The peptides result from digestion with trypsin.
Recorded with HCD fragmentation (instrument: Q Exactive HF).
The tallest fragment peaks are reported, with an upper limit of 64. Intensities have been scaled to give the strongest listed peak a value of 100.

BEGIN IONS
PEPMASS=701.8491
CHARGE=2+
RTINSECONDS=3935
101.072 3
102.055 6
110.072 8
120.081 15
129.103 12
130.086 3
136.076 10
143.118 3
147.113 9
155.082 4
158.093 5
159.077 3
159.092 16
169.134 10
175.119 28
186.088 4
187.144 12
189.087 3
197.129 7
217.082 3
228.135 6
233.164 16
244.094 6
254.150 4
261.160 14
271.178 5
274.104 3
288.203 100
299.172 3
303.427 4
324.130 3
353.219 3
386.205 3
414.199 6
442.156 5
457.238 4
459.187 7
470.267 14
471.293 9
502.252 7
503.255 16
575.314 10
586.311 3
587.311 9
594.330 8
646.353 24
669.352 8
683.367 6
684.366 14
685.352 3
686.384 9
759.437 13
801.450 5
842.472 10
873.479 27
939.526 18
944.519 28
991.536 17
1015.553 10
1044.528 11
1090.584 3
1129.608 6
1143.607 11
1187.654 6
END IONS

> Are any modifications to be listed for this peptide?
No, none.

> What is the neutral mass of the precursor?
1401.684 Da [(m/z − 1.00728) × 2].

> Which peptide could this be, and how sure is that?
SGENAANIASELAR (confidence 0.99)

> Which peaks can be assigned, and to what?
102.055 E immonium, 158.093 y1-NH3+, 175.119 y1+, 274.104 b3+, 299.172 int ANI, 386.205 int NIAS, 442.156 b5-NH3+, 459.187 b5+, 470.267 y4-H2O+, 575.314 y5+, 646.353 y6+, 759.437 y7+, 873.479 y8+, 944.519 y9+, 1015.553 y10+, 1129.608 y11+

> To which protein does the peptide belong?
Adhesion G protein-coupled receptor L1 (ADGRL1, O94910), residues 546 to 559.

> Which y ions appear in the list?
y1, y5, y6, y7, y8, y9, y10 and y11.